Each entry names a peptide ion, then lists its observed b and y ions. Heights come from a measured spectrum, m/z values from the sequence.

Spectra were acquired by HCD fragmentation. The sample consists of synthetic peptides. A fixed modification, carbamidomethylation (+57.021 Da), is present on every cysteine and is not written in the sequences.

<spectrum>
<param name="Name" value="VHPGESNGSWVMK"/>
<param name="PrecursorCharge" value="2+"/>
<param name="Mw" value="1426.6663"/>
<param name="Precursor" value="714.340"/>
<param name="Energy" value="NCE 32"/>
<productMz>147.113 237.135 278.153 334.187 377.222 520.251 526.233 563.301 596.277 650.333 664.806 707.354 821.397 865.380 908.429 1037.472 1051.459 1094.494 1150.528 1191.546 1281.568</productMz>
<rel>7.4 100.0 10.1 1.1 2.6 0.7 1.1 3.7 24.5 4.9 7.3 4.1 2.8 1.9 6.0 3.1 4.0 8.7 2.4 97.2 0.8</rel>
<ion>"y1" "b2" "y2" "b3" "y3" "b5" "b10^2+" "y4" "y11^2+" "y5" "y12^2+" "y6" "y7" "b9" "y8" "y9" "b10" "y10" "b11" "y11" "b12"</ion>
</spectrum>

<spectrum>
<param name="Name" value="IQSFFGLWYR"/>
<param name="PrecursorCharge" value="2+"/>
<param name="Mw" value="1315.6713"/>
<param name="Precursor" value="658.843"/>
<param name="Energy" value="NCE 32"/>
<productMz>175.119 242.150 329.182 338.182 524.262 637.346 694.367 841.436 988.504 1075.536 1203.595</productMz>
<rel>6.4 25.4 7.2 5.5 9.5 4.8 25.2 24.0 18.2 100.0 6.9</rel>
<ion>"y1" "b2" "b3" "y2" "y3" "y4" "y5" "y6" "y7" "y8" "y9"</ion>
</spectrum>

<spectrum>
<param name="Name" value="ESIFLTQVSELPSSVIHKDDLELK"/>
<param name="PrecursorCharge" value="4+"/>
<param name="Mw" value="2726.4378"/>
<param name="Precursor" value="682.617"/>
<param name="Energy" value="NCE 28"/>
<productMz>147.113 217.082 260.197 330.166 477.234 494.272 502.324 531.966 590.318 692.378 713.383 732.377 740.904 797.446 819.425 823.423 861.967 905.483 918.493 955.017</productMz>
<rel>5.4 7.3 7.5 5.3 2.4 16.3 2.4 2.8 5.7 6.6 4.7 5.1 100.0 18.1 8.9 5.5 11.4 43.6 8.4 16.8</rel>
<ion>"y1" "b2" "y2" "b3" "b4" "y13^3+" "y4" "y14^3+" "b5" "y12^2+" "y19^3+" "y6" "y13^2+" "y14^2+" "b7" "b22^3+" "y15^2+" "y16^2+" "b8" "y17^2+"</ion>
</spectrum>

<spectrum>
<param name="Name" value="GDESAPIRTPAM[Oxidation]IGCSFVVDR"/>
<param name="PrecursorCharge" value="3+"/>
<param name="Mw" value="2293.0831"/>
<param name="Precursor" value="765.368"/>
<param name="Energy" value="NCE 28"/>
<productMz>173.056 175.119 290.146 302.098 389.130 389.214 441.711 460.167 488.283 526.763 548.275 600.281 621.793 635.351 670.304 678.335 684.326 706.846 722.383 734.850 812.900 826.405 869.442 882.414 917.969 927.453 939.435 953.487 997.003 1052.519 1061.525 1095.543 1199.555 1242.578 1355.662 1367.645</productMz>
<rel>10.5 6.3 1.8 7.1 4.9 3.2 1.6 8.2 3.7 1.6 0.9 1.3 3.0 3.9 0.4 1.1 2.0 0.8 7.4 0.9 3.8 1.1 2.8 7.6 100.0 2.1 15.6 14.9 12.5 5.2 1.7 1.5 0.8 2.2 0.4 0.4</rel>
<ion>"b2" "y1" "y2" "b3" "b4" "y3" "y7^2+" "b5" "y4" "y9^2+" "b11^2+" "y10^2+" "b12^2+" "y5" "b7" "b13^2+" "y12^2+" "b14^2+" "y6" "y13^2+" "y14^2+" "b8" "y15^2+" "y7" "y16^2+" "b9" "y8" "y17^2+" "y18^2+" "y9" "y19^2+" "b11" "y10" "b12" "b13" "y12"</ion>
</spectrum>